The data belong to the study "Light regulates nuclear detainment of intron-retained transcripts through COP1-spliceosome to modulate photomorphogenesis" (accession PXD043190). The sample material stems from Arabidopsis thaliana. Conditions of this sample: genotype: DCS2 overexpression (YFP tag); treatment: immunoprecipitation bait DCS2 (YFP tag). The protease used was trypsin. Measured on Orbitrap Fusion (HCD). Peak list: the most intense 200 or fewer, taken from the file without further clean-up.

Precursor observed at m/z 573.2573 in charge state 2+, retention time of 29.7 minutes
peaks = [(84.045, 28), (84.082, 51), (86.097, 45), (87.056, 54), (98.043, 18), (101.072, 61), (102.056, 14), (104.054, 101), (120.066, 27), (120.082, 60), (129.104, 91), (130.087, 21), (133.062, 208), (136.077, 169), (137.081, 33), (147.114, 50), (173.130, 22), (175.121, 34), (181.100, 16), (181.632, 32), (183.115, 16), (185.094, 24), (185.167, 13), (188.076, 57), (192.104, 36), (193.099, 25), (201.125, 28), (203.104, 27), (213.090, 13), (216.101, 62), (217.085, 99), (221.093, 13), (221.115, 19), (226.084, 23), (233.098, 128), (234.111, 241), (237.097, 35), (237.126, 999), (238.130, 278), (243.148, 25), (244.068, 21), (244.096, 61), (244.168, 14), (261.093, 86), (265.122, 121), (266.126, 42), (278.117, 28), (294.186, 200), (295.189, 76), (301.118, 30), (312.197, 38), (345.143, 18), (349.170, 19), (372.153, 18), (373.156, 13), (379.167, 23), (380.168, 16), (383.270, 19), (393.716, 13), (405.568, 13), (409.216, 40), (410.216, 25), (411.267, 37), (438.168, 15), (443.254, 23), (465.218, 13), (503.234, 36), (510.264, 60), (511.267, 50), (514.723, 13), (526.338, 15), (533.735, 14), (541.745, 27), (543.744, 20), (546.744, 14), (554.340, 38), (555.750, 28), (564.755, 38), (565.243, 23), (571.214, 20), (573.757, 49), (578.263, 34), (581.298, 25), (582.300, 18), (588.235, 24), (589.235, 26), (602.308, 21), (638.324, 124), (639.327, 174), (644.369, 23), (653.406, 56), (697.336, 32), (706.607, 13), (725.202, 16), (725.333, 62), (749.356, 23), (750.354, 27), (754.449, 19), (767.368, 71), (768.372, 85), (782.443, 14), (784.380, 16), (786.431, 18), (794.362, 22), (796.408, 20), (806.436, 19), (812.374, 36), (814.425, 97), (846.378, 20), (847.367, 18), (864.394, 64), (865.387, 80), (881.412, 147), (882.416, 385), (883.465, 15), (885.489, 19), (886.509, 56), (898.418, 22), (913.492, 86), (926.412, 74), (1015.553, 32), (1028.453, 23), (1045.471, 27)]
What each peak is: 84.045 is immonium E-H2O, 84.082 is immonium K-NH3, 87.056 is immonium N, 102.056 is immonium E, 120.082 is immonium F, 129.104 is y1-H2O, 130.087 is y1-NH3, 136.077 is immonium Y, 137.081 is immonium Y 13C, 147.114 is y1, 237.126 is a2, 238.130 is a2 13C, 265.122 is b2, 266.126 is b2 13C, 294.186 is y2, 295.189 is y2 13C, 301.118 is internal NEG, 345.143 is internal GATD, 379.167 is b3, 409.216 is y3, 510.264 is y4, 564.755 is precursor-NH3²⁺, 581.298 is y5, 582.300 is y5 13C, 638.324 is y6, 749.356 is y7-H2O, 767.368 is y7, 881.412 is y8
Possible peptides:
1. TYNEGATDFK (confidence 0.99)
Elemental formula: C50H72N12O19 | Share of listed intensity explained: 42% | Observed mass: 1144.500 Da | Cleavage: one end was not made by the enzyme